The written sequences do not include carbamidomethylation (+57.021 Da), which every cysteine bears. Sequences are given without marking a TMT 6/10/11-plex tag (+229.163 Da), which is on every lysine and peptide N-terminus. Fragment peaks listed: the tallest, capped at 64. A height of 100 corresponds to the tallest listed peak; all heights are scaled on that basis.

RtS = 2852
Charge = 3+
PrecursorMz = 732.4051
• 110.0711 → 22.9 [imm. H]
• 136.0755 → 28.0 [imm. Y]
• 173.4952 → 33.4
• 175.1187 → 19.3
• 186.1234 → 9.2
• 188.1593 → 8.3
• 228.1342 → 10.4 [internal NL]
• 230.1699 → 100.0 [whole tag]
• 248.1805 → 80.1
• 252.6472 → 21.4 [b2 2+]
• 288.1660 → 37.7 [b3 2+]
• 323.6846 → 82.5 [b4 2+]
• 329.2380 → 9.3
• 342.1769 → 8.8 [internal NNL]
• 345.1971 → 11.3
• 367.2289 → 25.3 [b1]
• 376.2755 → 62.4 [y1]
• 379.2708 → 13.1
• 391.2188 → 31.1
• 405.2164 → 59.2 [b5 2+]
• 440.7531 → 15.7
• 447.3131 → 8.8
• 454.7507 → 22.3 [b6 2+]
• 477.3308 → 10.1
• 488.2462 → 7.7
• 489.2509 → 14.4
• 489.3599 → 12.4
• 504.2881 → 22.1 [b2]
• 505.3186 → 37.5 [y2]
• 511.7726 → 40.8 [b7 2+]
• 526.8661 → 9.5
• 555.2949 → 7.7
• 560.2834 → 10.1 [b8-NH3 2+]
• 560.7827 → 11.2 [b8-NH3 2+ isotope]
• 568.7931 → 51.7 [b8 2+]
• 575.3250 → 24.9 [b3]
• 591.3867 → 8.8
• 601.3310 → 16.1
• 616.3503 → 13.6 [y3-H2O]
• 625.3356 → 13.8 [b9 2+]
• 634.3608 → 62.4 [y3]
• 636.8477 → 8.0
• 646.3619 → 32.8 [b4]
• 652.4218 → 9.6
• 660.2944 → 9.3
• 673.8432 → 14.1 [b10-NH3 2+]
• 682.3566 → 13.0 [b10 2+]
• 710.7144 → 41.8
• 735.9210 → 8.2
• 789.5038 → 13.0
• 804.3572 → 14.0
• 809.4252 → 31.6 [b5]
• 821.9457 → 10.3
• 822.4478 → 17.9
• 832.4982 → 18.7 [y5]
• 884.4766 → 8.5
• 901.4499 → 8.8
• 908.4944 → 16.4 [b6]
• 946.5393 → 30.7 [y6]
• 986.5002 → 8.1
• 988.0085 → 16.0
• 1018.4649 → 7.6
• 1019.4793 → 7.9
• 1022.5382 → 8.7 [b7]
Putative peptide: HHAAYVNNLNVVEEK
Estimated probability: 99%
PTMs: only the fixed ones | Theoretical neutral mass: 2194.1900 Da | Precursor error: +1.6 ppm | Explained intensity: 64% | Backbone bonds with an ion: 13 of 14 | Order taken from the database: none

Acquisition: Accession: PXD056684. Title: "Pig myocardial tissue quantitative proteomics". The sample comes from Sus scrofa domesticus. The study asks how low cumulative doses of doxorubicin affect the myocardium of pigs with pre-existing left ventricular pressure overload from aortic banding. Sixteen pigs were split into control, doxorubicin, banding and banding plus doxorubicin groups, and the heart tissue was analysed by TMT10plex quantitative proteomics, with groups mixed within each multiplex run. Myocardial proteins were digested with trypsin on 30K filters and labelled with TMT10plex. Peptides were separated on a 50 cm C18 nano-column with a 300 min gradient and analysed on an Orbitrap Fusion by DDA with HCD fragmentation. The sample: strain: Large White; material: myocardial tissue. Cleaved with trypsin. The peptide ions were fragmented by HCD; the mass spectrometer was Orbitrap Fusion.